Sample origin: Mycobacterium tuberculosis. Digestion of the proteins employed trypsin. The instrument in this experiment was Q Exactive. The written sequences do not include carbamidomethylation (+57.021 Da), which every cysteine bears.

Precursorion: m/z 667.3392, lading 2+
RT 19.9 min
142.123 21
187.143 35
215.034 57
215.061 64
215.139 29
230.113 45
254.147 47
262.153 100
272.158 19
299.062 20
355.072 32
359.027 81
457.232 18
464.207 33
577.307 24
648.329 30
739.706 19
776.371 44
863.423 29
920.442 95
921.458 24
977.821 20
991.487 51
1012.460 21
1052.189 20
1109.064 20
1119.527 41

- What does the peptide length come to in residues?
  It contains 14 residues.

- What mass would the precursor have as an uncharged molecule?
  Subtract 1.00728 from the m/z and multiply the result by 2: 1332.664 Da.

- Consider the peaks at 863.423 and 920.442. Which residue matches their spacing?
  The gap is 57.019, which matches glycine (G), residue mass 57.021.

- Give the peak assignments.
  262.15 is y2 +SR, 464.21 is y4 +SD, 648.33 is y6 +AI, 863.42 is y8 +SQ, 920.44 is y9 +G, 991.49 is y10 +A, 1119.53 is y12 +GA, 215.14 is b2 +LT, 272.16 is b3 +G, 254.15 is b3-H2O, 187.14 is a2, 230.11 is TGA internal

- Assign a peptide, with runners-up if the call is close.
  LTGAAGSQAISDSR 0.99

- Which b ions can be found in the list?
  b2 and b3.